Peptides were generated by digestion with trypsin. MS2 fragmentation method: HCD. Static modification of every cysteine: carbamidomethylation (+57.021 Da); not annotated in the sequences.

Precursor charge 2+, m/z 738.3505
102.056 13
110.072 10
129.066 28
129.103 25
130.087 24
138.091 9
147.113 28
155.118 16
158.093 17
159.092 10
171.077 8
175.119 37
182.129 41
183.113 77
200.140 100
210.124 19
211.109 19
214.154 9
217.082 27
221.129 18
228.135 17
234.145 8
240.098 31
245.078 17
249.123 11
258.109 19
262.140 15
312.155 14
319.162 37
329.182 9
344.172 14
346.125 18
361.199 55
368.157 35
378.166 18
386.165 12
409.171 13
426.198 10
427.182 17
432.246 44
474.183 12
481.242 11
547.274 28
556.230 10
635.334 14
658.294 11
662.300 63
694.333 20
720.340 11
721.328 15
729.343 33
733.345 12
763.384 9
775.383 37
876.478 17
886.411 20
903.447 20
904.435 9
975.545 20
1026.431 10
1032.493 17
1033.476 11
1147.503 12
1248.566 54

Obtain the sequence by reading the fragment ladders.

Precursor m/z 738.3505, charge 2+, neutral mass 1474.686 Da.

y series, C-terminal end first, starting from the mass of water plus a proton (19.018):
y1 147.113: +128.095 = K
y2 262.140: +115.027 = D
y3 319.162: +57.022 = G
y4 432.246: +113.084 = L/I
y5 547.274: +115.028 = D
y6 662.300: +115.026 = D
y7 775.383: +113.083 = L/I
y8 903.447: +128.064 = Q
y9 1032.493: +129.046 = E
y10 1147.503: +115.010 = D
y11 1248.566: +101.063 = T
Spacing between the final y ion and MH+: 227.13 = a mass that would fit A + R, or L/I + N, or Q + V

b-ion ladder, read starting at the N-terminus, from a single proton (1.007):
b2 228.135: +227.128 = a mass that would fit A + R, or L/I + N, or Q + V
b3 329.182: +101.047 = T

Putting the steps together: (227.128 Da)TDEQLDDLGDK. This is not a full sequence. Read L as L or I.

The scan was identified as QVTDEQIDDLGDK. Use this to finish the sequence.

227.128 = QV (calculated 227.127)
Its calculated mass is 1474.679 Da, and the precursor gives 1474.686.

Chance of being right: 99%
Explained peaks:
  102.056 imm E
  129.103 y1-H2O
  130.087 y1-NH3
  147.113 y1
  200.140 a2
  210.124 b2-H2O
  211.109 b2-NH3
  217.082 int. TD
  228.135 b2
  240.098 int. EQ-H2O
  245.078 int. DE
  258.109 int. EQ
  262.140 y2
  312.155 b3-NH3
  319.162 y3
  329.182 b3
  346.125 int. TDE
  426.198 b4-H2O
  427.182 b4-NH3
  432.246 y4
  474.183 int. TDEQ
  547.274 y5
  556.230 b5-NH3
  662.300 y6
  729.343 p-H2O²⁺
  775.383 y7
  886.411 y8-NH3
  903.447 y8
  1026.431 b9-H2O
  1032.493 y9
  1147.503 y10
  1248.566 y11